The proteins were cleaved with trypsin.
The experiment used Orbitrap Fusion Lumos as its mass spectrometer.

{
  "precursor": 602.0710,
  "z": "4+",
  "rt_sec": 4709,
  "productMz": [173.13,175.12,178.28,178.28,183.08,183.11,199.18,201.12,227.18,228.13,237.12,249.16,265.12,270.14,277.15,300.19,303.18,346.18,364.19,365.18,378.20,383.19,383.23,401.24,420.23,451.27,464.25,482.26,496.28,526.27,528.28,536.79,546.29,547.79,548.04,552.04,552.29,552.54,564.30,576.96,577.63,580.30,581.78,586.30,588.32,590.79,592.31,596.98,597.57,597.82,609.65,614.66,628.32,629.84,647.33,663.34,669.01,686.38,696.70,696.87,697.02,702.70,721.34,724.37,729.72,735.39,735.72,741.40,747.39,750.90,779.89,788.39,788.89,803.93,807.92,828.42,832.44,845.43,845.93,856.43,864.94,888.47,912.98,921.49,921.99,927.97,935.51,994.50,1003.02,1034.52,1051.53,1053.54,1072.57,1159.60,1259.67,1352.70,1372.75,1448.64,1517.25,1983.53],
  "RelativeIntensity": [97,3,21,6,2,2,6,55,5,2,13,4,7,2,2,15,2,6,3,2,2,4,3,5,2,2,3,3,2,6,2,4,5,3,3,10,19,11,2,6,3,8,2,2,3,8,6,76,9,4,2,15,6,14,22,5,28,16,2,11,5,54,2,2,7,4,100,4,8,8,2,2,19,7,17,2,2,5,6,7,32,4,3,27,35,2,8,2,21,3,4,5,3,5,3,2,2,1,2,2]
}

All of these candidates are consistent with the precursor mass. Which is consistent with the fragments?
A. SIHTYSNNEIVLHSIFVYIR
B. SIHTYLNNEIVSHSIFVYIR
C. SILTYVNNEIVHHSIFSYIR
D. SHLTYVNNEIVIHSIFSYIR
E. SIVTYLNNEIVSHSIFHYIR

SIVTYLNNEIVSHSIFHYIR, labeled E. Matched b and y ion counts: 6 for A, 6 for B, 14 for C, 3 for D and 28 for E.

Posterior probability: 99%
Interpreted peaks:
735.72 y18³⁺
173.13 a2
201.12 b2
702.70 y17³⁺
921.99 y15²⁺ M+1
864.94 y14²⁺
669.01 y16³⁺
921.49 y15²⁺
1003.02 y16²⁺
552.29 y18⁴⁺ M+1
807.92 y13²⁺
686.38 y11²⁺
300.19 b3
614.66 y15³⁺
629.84 y10²⁺
237.12 internal TY-CO
552.54 y18⁴⁺ M+2
552.04 y18⁴⁺
597.57 parent-H2O⁴⁺
580.30 y9²⁺
750.90 y12²⁺
935.51 y7
265.12 internal TY
856.43 y14-NH3²⁺
576.96 y14³⁺
346.18 internal VTY-H2O
1159.60 y9
1053.54 y17²⁺
546.29 b5-H2O
401.24 b4
597.82 parent-NH3⁴⁺
536.79 y8²⁺
249.16 internal YL-CO
735.39 y5
383.23 b4-H2O
1072.57 y8
364.19 internal VTY
912.98 y15-NH3²⁺
1034.52 b9
588.32 y4
175.12 y1
451.27 y3
994.50 y16-NH3²⁺
277.15 internal YL
378.20 internal TYL
564.30 b5
183.11 b2-H2O
420.23 y10³⁺
228.13 internal LN